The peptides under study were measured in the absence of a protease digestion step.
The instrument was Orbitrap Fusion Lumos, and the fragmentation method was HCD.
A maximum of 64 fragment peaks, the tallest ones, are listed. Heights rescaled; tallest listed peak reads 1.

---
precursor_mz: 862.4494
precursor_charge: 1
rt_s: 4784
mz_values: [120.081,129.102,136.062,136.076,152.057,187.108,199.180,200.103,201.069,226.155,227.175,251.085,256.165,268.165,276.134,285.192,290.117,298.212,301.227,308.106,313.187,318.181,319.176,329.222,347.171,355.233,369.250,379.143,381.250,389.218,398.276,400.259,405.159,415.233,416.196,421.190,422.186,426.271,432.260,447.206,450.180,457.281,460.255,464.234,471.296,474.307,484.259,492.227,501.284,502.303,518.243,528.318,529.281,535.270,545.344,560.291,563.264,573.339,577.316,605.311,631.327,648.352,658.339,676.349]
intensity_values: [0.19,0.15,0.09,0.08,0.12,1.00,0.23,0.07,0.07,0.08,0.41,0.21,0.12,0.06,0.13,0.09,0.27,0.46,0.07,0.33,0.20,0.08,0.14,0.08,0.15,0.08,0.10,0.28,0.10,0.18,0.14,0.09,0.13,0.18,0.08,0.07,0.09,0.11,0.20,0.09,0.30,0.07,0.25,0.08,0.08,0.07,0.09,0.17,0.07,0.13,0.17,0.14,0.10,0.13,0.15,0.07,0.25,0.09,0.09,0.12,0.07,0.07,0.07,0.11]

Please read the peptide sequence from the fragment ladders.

The 1+ precursor ion, m/z 862.4494, has neutral mass 861.442 Da.

b fragments, read from the N-terminus, starting with one proton (1.007):
b2 227.175: +226.168 = tentatively L/I + L/I
b3 298.212: +71.037 = A
b4 369.250: +71.038 = A
b5 426.271: +57.021 = G
b6 573.339: +147.068 = F
b7 676.349: +103.010 = C
Beyond the last b ion, up to the whole peptide (MH+, less water): 168.09 = a gap, perhaps A + P

Reading, N- to C-terminus: [gap 226.168]AAGFC[gap 168.09] (unresolved stretches are given as masses).

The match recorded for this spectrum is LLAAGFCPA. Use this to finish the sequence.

226.168 = LL (calculated 226.168)
168.09 = PA (calculated 168.090)
Its calculated mass is 861.442 Da, and the precursor gives 861.442.

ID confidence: 99%
Explained peaks:
120.081: imm(F)
187.108: y2
199.180: a2
200.103: int(AAG)
227.175: b2
256.165: int(LAA)
276.134: int(AGF)
290.117: y3
298.212: b3
308.106: int(GFC)
313.187: int(LAAG)
347.171: int(AAGF)
369.250: b4
379.143: int(AGFC)
398.276: a5
405.159: int(GFCP)
426.271: b5
545.344: a6
573.339: b6
648.352: a7
658.339: b7-18
676.349: b7